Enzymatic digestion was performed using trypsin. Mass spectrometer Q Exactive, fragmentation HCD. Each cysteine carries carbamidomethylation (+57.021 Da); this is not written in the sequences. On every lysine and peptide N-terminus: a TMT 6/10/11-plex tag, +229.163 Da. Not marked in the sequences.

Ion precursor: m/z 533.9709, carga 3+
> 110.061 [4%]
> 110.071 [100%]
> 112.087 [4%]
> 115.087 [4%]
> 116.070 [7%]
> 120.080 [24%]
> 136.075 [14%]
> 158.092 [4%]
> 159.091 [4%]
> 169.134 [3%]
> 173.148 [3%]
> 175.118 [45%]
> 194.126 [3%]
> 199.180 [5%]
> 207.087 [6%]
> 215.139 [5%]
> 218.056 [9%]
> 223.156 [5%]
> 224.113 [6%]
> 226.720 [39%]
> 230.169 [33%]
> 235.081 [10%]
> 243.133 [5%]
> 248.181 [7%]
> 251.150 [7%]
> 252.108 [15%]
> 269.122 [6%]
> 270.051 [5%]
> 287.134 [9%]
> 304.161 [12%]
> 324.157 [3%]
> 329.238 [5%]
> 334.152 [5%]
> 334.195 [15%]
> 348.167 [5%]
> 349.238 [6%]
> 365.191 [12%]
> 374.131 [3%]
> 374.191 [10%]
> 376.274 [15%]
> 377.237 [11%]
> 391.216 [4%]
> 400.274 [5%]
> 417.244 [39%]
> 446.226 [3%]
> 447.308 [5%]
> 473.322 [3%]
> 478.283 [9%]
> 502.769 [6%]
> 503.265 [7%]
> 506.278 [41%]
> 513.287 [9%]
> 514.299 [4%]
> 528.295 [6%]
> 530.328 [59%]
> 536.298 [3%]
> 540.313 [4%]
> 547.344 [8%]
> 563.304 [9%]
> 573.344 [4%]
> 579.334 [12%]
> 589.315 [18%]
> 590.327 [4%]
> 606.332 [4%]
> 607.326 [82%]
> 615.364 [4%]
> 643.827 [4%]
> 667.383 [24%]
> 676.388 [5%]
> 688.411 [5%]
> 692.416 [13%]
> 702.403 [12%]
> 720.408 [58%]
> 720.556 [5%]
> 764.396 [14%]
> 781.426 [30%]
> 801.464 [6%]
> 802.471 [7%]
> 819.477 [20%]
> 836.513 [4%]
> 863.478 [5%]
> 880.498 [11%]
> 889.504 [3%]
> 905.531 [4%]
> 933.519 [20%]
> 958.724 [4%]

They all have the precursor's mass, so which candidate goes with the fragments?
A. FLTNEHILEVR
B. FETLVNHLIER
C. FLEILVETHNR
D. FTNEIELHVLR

B; FETLVNHLIER. Count the b and y ions that match: 2 for A, 15 for B, 2 for C and 4 for D.

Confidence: 99%
Fragment annotation: imm. H 110.071, imm. R-NH3 112.087, imm. F 120.080, y1-NH3 158.092, y1 175.118, TL internal 215.139, HL-CO internal 223.156, NH-CO internal 224.113, whole tag 230.169, IE internal 243.133, HL internal 251.150, NH internal 252.108, y2-NH3 287.134, y2 304.161, y5++ 334.195, a1 349.238, NHL internal 365.191, b1 377.237, y6++ 391.216, y3 417.244, a2 478.283, b2 506.278, precursor-NH3+++ 528.295, y4 530.328, a3 579.334, b3-H2O 589.315, b3-H2O isotope 590.327, b3 607.326, y5 667.383, a4 692.416, b4-H2O 702.403, b4 720.408, y6-NH3 764.396, y6 781.426, b5-H2O 801.464, b5 819.477, y7-NH3 863.478, y7 880.498, a6 905.531, b6 933.519